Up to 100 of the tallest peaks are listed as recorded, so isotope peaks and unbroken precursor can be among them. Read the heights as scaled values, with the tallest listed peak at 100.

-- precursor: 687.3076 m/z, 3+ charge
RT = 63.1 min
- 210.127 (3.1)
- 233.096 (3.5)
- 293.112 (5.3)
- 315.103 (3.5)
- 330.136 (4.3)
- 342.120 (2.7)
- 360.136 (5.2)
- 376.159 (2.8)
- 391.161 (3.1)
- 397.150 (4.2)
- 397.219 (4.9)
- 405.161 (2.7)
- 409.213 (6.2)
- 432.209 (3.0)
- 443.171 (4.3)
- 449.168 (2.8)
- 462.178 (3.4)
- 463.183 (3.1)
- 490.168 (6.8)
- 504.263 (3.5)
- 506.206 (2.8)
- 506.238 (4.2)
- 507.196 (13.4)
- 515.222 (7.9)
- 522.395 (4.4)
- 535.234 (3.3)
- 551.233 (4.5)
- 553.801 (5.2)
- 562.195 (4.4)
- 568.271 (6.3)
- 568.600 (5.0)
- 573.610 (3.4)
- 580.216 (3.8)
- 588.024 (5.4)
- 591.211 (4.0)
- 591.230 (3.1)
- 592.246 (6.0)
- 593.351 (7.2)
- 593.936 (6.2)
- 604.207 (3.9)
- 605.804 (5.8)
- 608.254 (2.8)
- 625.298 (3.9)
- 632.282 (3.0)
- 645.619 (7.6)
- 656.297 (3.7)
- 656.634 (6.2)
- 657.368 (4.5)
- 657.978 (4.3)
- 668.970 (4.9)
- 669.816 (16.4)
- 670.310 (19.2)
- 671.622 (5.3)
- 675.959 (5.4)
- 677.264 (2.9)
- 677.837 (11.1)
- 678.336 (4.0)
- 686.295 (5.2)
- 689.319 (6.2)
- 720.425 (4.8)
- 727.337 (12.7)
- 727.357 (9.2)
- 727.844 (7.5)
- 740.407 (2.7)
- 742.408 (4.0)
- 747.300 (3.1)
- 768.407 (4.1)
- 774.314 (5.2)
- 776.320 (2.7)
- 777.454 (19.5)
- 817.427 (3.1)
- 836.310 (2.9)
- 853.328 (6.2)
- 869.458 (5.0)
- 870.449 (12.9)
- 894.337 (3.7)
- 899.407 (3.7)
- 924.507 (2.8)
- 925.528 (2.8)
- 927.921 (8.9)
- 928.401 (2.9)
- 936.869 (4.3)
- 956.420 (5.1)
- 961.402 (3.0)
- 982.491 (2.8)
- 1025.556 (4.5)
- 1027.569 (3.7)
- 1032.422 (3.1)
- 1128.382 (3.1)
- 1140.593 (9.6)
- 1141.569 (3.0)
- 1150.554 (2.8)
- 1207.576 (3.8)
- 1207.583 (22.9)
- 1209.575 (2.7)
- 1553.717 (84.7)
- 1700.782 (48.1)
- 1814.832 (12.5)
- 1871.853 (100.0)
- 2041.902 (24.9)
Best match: GMGNFTNMGGSHEFAIAYR
P(correct): 0.99
Modifications: none; Monoisotopic mass: 2058.9040 Da; Share of listed intensity explained: 47%; Cleavages seen: 12 of 18; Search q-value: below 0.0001; Organism: Flavobacterium johnsoniae; Observed mass: 2058.901 Da; Residues the ladder does not order: G1-M2, G10-H12, A15-I16, A17-R19
Ion assignments: 409.213 [y(3) +AYR], 593.351 [y(5) +AI], 740.407 [y(6) +F], 869.458 [y(7) +E], 1150.554 [y(10) +GSH], 1207.583 [y(11) +G], 669.816 [y(12)^2+ +M], 1553.717 [y(14) +TN], 1700.782 [y(15) +F], 1814.832 [y(16) +N], 1871.853 [y(17) +G], 360.136 [b(4)], 507.196 [b(5) +F], 608.254 [b(6) +T], 853.328 [b(8) +NM], 899.407 [y(16)-17^2+], 927.921 [y(17)-17^2+], 342.120 [b(4)-18], 490.168 [b(5)-17], 591.230 [b(6)-17], 836.310 [b(8)-17]
Likely also present: MTDTFGPIIYSK [z=2] - 233.096 [b(2)], 449.168 [b(4)], 720.425 [y(6)], 777.454 [y(7)], 1140.593 [y(10)]

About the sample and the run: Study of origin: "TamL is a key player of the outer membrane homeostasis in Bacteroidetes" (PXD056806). Sample origin: Flavobacterium johnsoniae. The sample: medium: CYE medium. Digested with trypsin. Run on timsTOF Pro.